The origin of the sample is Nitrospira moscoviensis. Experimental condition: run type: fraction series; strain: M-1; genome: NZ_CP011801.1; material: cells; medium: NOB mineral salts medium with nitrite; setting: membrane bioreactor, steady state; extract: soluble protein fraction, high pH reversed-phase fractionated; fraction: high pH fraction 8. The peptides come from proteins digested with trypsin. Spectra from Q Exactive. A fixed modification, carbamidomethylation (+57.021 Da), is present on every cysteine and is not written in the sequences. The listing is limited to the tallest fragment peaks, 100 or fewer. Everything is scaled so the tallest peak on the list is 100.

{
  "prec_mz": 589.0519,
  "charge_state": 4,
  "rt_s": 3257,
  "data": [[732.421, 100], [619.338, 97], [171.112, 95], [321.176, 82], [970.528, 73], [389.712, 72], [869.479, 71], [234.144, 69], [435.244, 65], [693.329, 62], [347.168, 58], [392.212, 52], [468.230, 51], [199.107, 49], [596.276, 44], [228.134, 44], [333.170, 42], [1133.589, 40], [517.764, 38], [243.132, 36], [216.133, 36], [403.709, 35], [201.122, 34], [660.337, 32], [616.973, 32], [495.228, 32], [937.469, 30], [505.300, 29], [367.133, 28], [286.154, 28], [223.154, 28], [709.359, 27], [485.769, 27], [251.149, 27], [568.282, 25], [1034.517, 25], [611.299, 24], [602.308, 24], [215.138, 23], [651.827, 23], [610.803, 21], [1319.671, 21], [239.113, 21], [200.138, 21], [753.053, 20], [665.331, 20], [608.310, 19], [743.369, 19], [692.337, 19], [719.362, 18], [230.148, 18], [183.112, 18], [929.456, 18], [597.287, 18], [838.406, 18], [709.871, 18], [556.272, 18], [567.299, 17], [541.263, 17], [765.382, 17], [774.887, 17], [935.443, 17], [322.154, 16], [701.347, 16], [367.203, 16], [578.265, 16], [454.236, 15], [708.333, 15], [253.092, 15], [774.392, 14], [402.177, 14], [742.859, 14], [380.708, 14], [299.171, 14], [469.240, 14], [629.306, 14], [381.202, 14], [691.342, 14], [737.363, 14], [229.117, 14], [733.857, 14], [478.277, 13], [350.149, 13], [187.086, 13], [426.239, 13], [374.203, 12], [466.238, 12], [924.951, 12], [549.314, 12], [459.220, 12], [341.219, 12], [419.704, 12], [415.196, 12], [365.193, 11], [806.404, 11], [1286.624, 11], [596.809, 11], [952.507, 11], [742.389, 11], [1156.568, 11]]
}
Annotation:
234.144 y2+ +SK
321.176 y3+ +S
392.212 y4+ +A
505.300 y5+ +L
619.338 y6+ +N
732.421 y7+ +L
869.479 y8+ +H
435.244 y8++
970.528 y9+ +T
485.769 y9++
1133.589 y10+ +Y
567.299 y10++
1319.671 y11+ +W
660.337 y11++
709.871 y12++ +V
774.392 y13++ +E
199.107 b2+ +PT
556.272 b5+ +KND
693.329 b6+ +H
347.168 b6++
806.404 b7+ +I
403.709 b7++
468.230 b8++ +E
1034.517 b9+ +V
517.764 b9++
610.803 b10++ +W
692.337 b11++ +Y
742.859 b12++ +T
541.263 b13+++ +H
924.951 b15++ +LN
616.973 b15+++
216.133 y2-H2O+
374.203 y4-H2O+
602.308 y6-NH3+
426.239 y8-H2O++
651.827 y11-NH3++
765.382 y13-H2O++
733.857 b12-H2O++
171.112 a2+
665.331 a6+
200.138 internal LN-CO
201.122 internal EV-CO
215.138 internal IE-CO
223.154 internal HI-CO
228.134 internal LN
229.117 internal EV
230.148 internal TK
239.113 internal TH
243.132 internal IE
251.149 internal HI
253.092 internal DH
286.154 internal VW
299.171 internal NLA
322.154 internal WY-CO
341.219 internal LNL
350.149 internal WY
365.193 internal HLN
367.133 internal NDH
402.177 internal YTH
415.196 internal EVW
459.220 internal TKND
466.238 internal THLN
478.277 internal HLNL
495.228 internal KNDH
611.299 b10++ isotope
774.887 y13++ isotope
Suggested sequence: PTKNDHIEVWYTHLNLASSK 99%
Theoretical neutral mass: 2352.1862 Da
Protein's organism: Nitrospira moscoviensis
Order not shown by the fragments: P1-T2, K3-D5, S19-K20